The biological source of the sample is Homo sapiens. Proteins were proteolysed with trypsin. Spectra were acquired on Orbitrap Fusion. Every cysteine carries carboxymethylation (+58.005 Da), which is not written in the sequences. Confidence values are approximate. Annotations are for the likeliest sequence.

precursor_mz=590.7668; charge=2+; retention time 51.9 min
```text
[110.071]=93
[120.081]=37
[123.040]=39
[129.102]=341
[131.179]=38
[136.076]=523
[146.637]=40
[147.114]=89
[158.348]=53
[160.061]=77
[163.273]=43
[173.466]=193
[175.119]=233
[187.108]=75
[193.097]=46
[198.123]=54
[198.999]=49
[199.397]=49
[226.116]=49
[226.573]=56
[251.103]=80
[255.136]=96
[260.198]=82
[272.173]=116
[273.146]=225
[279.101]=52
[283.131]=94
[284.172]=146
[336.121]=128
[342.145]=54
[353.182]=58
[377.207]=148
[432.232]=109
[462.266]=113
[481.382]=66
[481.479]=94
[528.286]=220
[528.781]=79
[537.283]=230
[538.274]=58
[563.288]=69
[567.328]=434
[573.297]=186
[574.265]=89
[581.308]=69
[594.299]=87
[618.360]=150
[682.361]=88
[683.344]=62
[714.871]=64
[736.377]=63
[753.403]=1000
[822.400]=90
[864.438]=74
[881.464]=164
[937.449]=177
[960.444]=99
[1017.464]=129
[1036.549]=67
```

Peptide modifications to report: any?
No.

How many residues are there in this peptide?
Number of residues: 10.

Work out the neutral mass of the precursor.
1179.519 Da, i.e. (m/z − 1.00728) × 2.

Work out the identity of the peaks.
110.071 (imm(H)), 129.102 (y1-H2O), 136.076 (imm(Y)), 147.114 (y1), 193.097 (a2), 284.172 (y2), 336.121 (b3), 567.328 (y5), 682.361 (y6), 960.444 (y8), 1017.464 (y9)

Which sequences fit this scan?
{"YGDYDPSVHK": 0.99}